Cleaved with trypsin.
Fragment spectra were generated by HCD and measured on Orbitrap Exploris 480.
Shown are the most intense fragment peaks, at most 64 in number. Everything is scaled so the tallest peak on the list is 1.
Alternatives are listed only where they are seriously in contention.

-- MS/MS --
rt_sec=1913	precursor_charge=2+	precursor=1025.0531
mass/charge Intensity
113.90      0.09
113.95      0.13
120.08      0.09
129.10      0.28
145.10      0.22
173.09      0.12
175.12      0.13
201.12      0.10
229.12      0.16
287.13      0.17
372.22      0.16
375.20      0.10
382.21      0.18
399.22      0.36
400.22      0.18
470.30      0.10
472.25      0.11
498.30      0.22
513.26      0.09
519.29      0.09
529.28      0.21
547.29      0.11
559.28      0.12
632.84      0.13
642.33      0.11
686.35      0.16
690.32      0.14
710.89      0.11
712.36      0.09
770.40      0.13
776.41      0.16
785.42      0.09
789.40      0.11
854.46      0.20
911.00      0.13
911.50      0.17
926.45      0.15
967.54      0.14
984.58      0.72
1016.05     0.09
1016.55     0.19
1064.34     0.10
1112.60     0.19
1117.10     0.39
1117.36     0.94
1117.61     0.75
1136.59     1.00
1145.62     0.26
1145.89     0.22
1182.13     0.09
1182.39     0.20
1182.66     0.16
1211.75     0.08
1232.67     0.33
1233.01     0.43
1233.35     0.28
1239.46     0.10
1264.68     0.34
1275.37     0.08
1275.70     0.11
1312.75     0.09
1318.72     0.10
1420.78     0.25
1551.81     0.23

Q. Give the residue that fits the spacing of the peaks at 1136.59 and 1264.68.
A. Observed 128.09, residue mass 128.09, matched to lysine (K).

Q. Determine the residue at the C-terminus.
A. Residue: arginine (R).

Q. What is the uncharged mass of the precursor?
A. Taking the proton mass 1.00728 off the m/z and then multiplying by 2 gives 2048.092 Da.

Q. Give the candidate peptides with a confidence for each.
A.
1) DLIGVMGVKPIHVMSPAER (99%)

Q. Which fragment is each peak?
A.
* 175.12 = y1
* 201.12 = a2
* 229.12 = b2
* 287.13 = y2-NH3
* 375.20 = y3
* 399.22 = b4
* 470.30 = a5
* 472.25 = y4
* 498.30 = b5
* 559.28 = y5
* 632.84 = y11^2
* 686.35 = b7
* 690.32 = y6
* 710.89 = y13^2
* 776.41 = y14^2
* 785.42 = b8
* 789.40 = y7
* 854.46 = y16^2
* 911.00 = y17^2
* 911.50 = y17^2 13C
* 926.45 = y8
* 967.54 = y18^2
* 1016.05 = parent-H2O^2
* 1016.55 = parent-NH3^2
* 1136.59 = y10
* 1264.68 = y11
* 1420.78 = y13
* 1551.81 = y14

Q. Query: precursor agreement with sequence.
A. That is an error of +0.3 ppm, since the calculated m/z is 1025.0528.